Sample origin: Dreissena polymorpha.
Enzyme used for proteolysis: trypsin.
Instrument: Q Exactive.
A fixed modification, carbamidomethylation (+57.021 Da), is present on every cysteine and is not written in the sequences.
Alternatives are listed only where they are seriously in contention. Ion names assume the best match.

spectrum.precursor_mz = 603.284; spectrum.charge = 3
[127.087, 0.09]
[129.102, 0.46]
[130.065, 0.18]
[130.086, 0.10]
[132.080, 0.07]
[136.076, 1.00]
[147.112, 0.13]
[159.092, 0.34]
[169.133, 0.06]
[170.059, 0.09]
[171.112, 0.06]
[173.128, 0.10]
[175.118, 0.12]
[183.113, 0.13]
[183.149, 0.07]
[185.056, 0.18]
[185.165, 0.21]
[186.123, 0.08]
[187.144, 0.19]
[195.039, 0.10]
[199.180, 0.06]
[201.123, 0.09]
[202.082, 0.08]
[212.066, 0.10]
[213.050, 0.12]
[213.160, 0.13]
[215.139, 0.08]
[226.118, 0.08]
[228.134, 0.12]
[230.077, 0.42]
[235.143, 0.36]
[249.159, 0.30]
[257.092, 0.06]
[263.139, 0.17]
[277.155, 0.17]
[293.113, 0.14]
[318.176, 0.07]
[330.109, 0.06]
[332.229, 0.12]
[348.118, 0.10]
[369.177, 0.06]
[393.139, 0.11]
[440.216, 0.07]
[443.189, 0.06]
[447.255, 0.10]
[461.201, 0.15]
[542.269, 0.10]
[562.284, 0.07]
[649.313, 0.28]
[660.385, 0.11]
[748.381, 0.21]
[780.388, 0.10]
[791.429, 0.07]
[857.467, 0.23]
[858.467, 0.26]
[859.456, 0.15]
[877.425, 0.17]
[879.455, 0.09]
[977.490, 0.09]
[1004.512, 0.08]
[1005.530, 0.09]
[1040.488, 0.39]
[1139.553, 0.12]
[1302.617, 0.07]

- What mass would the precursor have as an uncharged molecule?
  Subtract 1.00728 from the m/z and multiply the result by 3: 1806.830 Da.

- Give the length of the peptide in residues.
  It has 15 residues.

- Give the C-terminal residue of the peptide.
  K, that is, lysine.

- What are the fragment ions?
  136.076 Y immonium; 129.102 y1-H2O; 230.077 b2; 1040.488 y9; 649.313 y6; 748.381 y7; 877.425 y8; 147.112 y1; 332.229 y3; 213.050 b2-NH3; 1139.553 y10; 393.139 b3; 212.066 b2-H2O; 130.086 y1-NH3; 447.255 y4; 202.082 a2; 440.216 int(YIY); 562.284 y5; 1302.617 y11

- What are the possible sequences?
  DNYIYVYEVSDDGKK (prob. 99%)